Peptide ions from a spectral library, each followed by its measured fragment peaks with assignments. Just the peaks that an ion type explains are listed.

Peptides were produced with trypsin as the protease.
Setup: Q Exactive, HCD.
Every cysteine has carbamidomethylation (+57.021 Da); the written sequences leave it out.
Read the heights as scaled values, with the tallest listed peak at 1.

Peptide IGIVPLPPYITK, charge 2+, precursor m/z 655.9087
- 129.10	0.07 (y1-H2O)
- 130.09	0.03 (y1-NH3)
- 136.08	0.09 (Imm-Y)
- 143.12	0.05 (a2)
- 147.11	0.04 (y1)
- 171.11	0.20 (b2)
- 183.15	0.19 (int. PL-CO)
- 185.16	0.10 (int. IV-CO)
- 197.13	0.03 (int. VP)
- 211.14	0.16 (int. PL)
- 213.16	0.03 (int. IV)
- 248.16	0.03 (y2)
- 256.20	0.03 (a3)
- 261.12	0.03 (int. PY)
- 270.18	0.09 (int. GIV)
- 284.20	0.62 (b3)
- 308.20	0.03 (int. PLP)
- 355.27	0.13 (a4)
- 358.18	0.09 (int. PPY)
- 359.71	0.10 (y6^2)
- 383.26	0.04 (b4)
- 464.78	0.03 (y8^2)
- 471.26	0.14 (int. LPPY)
- 568.31	0.03 (int. PLPPY)
- 572.31	0.04 (int. PPYIT)
- 621.36	0.08 (y5)
- 681.40	0.07 (int. PLPPYI)
- 700.40	0.07 (y6-H2O)
- 718.41	1.00 (y6)
- 831.50	0.06 (y7)
- 928.55	0.44 (y8)
- 1027.62	0.04 (y9)
Assignment confidence: confident, 99%

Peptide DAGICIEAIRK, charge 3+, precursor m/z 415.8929
- 88.04	0.14 (a1)
- 102.06	0.08 (Imm-E)
- 129.10	0.13 (y1-H2O)
- 130.09	0.05 (y1-NH3)
- 133.04	0.33 (Imm-C(cam))
- 143.12	0.43 (int. GI-CO)
- 147.11	0.09 (y1)
- 159.08	1.00 (a2)
- 171.11	0.10 (int. GI)
- 187.07	0.28 (b2)
- 244.09	0.08 (b3)
- 246.13	0.28 (int. IC-CO)
- 274.12	0.09 (int. IC)
- 299.69	0.03 (y5-H2O^2)
- 303.21	0.05 (y2)
- 331.14	0.16 (int. GIC)
- 365.23	0.03 (y6^2)
- 403.16	0.02 (int. CIE)
- 436.24	0.05 (y7-H2O^2)
- 436.74	0.03 (y7-NH3^2)
- 445.25	0.30 (y7^2)
- 487.34	0.20 (y4)
- 501.79	0.03 (y8^2)
- 530.30	0.13 (y9^2)
- 598.37	0.04 (y5-H2O)
- 616.38	0.41 (y5)
- 729.46	0.19 (y6)
- 889.49	0.20 (y7)
Assignment confidence: confident, 99%